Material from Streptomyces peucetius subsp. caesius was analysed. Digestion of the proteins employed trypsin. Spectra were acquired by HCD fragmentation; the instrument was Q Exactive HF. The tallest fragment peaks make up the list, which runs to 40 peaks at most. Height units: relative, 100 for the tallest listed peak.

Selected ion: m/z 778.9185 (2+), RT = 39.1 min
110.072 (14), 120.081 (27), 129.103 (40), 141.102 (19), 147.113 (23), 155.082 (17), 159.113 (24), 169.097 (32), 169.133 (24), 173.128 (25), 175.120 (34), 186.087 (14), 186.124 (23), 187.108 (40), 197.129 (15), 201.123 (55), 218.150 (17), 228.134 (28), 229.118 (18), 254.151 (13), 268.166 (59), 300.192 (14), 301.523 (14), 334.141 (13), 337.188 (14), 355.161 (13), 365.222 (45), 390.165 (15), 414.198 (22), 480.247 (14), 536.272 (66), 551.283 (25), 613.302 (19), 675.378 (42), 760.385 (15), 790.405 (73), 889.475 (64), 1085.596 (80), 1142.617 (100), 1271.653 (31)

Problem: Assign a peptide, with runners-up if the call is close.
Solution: VSVEGPVVDTVQATR - confident, 99%

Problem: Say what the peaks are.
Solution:
175.12	y1+
675.38	y6+
790.41	y7+
889.48	y8+
1085.60	y10+
1142.62	y11+
1271.65	y12+
187.11	b2+
169.10	b2-H2O+
268.17	b3-H2O+
551.28	b6-H2O+
159.11	a2+
155.08	int. GP
169.13	int. PV-CO
173.13	int. TV-CO
197.13	int. PV
201.12	int. TV
228.13	int. VQ
229.12	int. VE
254.15	int. GPV

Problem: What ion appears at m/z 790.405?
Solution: m/z 790.405: y7+, the last 7 residues (DTVQATR), charge 1+.